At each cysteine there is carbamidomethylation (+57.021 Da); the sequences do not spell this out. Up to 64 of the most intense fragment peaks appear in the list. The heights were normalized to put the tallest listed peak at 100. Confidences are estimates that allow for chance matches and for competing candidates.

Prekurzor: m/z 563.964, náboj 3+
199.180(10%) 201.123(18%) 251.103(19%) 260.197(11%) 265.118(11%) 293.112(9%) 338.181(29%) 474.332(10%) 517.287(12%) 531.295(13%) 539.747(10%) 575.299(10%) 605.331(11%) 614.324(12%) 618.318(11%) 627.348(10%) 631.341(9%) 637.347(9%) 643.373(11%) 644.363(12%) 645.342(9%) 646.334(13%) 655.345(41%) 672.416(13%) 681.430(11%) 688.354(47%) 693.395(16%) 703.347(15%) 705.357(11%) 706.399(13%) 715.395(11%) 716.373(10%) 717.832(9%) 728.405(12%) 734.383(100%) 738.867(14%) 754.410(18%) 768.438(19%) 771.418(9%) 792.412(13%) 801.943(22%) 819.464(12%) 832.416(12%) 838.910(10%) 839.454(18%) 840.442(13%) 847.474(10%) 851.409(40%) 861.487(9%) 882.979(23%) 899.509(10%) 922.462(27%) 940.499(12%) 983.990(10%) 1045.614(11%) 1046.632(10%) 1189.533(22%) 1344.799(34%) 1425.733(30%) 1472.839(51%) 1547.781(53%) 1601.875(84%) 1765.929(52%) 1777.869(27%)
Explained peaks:
m/z 517.29: y4+
m/z 631.34: y5+ +N
m/z 688.35: y6+ +G
m/z 851.41: y7+ +Y
m/z 922.46: y8+ +A
m/z 655.35: b5+
m/z 768.44: b6+ +I
m/z 839.45: b7+ +A
m/z 627.35: a5+
Ranking:
- KLSYYIAYGNWGVR 90%
Mods: none | Elemental formula: C81H116N20O20 | Theoretical neutral mass: 1688.8675 Da | Matched intensity: 18% | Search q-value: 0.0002 | Protein match: Genetic interactor of prohibitin 7, mitochondrial (CAALFM_C703880CA, A0A1D8PRH4) | Organism: Candida albicans | Order not shown by the fragments: K1-Y5, W11-R14
Apparently also in the isolation window: TVHPIGEISDYEEAQVKEAKDTLIK, 5+, precursor 563.50. Ions: b2+ 201.12, y2+ 260.20, b3+ 338.18, y4+ 474.33, b7+ 734.38, b8+ 847.47, y13+ 1472.84, y14+ 1601.88

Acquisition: The sample was prepared from Candida albicans. Sample details: strain: T0; genotype: wild type; material: cells; medium: YPD; time: exponential phase (OD 1.0-1.5). The protease here was trypsin. Spectrometer: Q Exactive.